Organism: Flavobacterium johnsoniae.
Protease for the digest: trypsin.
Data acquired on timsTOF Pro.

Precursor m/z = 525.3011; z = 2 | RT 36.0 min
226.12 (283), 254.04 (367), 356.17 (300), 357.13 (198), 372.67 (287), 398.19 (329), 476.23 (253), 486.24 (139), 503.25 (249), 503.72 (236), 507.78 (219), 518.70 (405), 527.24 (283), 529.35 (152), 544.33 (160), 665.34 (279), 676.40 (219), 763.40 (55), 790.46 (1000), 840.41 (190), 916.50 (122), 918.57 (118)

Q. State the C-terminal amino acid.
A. Arginine [R].

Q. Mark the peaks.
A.
ion	m/z
y4+	529.35
y5+	676.40
y6+	790.46
y7+	918.57
b3-H2O+	356.17
b4-H2O+	503.25

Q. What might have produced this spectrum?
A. MKNFQIIR
Confidence: firm

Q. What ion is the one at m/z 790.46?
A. The peak at m/z 790.46 belongs to y6+, i.e. the last 6 residues (NFQIIR), charge 1+.

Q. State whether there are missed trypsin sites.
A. 1 missed: after K2.

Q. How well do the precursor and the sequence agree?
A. That is an error of +2.4 ppm, since the calculated m/z is 525.2999.

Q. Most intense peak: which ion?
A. The m/z 790.46 peak is y6+, meaning the last 6 residues (NFQIIR), charge 1+.